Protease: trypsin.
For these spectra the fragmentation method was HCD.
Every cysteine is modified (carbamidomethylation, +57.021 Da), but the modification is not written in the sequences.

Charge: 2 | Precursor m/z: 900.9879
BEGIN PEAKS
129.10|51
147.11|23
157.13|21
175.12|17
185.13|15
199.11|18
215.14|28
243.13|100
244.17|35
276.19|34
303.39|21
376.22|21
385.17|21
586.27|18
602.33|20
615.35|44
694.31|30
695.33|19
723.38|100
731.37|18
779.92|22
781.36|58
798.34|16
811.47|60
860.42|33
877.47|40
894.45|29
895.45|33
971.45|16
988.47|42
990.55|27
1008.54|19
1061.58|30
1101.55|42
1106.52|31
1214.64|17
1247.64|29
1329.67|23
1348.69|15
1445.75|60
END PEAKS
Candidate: LEIPTGEALTEATVTQK, probability 0.99
Modifications: none | Molecular formula: C78H133N19O29 | Mass error: +5.3 ppm | Share of listed intensity explained: 44% | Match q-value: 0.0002 | Measured neutral mass: 1799.961 Da | Order not fixed by the main ion series: L1-E2, G6-E7, T10-V14, T15-Q16
Peaks accounted for:
y1-H2O: 129.10
y1: 147.11
a2: 215.14
b2: 243.13
y3: 376.22
PTGE internal: 385.17
y14 2+: 723.38
y15 2+: 779.92
y8: 877.47
y9: 990.55
y10: 1061.58
y12: 1247.64
y13: 1348.69
y14: 1445.75